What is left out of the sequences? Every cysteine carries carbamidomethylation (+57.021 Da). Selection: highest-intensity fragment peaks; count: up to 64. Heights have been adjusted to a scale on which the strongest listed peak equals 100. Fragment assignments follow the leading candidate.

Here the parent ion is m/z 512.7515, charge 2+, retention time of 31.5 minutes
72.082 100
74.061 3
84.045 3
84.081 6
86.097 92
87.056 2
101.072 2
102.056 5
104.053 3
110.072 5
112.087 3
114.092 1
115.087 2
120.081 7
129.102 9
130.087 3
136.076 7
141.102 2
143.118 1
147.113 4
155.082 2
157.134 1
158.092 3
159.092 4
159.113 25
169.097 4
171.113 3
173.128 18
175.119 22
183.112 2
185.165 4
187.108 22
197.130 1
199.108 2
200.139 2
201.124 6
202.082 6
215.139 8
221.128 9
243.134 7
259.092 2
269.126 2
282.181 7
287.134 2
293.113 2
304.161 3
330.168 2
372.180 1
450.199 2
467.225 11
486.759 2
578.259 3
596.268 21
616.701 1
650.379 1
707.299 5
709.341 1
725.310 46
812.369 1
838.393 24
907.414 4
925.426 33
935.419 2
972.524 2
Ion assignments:
72.082 V immonium
84.045 E-H2O immonium
86.097 L/I immonium
102.056 E immonium
112.087 R-NH3 immonium
136.076 Y immonium
158.092 y1-NH3
159.113 a2
169.097 b2-H2O
173.128 internal SI-CO
175.119 y1
183.112 internal SI-H2O
187.108 b2
201.124 internal SI
215.139 internal IE-CO
243.134 internal IE
259.092 internal EE
282.181 b3-H2O
287.134 y2-NH3
293.113 internal EY
304.161 y2
330.168 internal SIE
450.199 y3-NH3
467.225 y3
578.259 y4-H2O
596.268 y4
707.299 y5-H2O
725.310 y5
838.393 y6
907.414 y7-H2O
925.426 y7
Best hit: VSIEEYER (prob. 99%)
Elemental formula: C44H69N11O17
Theoretical neutral mass: 1023.4873 Da
Error: +1.1 ppm
Share of listed intensity explained: 83%
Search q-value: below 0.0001
Protein's organism: Myxococcus xanthus
Observed mass: 1023.488 Da
Stretches of unproven order: none

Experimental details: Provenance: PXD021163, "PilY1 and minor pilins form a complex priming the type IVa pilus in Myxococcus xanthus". The sample derives from Myxococcus xanthus DK 1622. Recorded for this sample: strain: DK1622 derivative. Digested with trypsin. Mass spectrometer used: Q Exactive.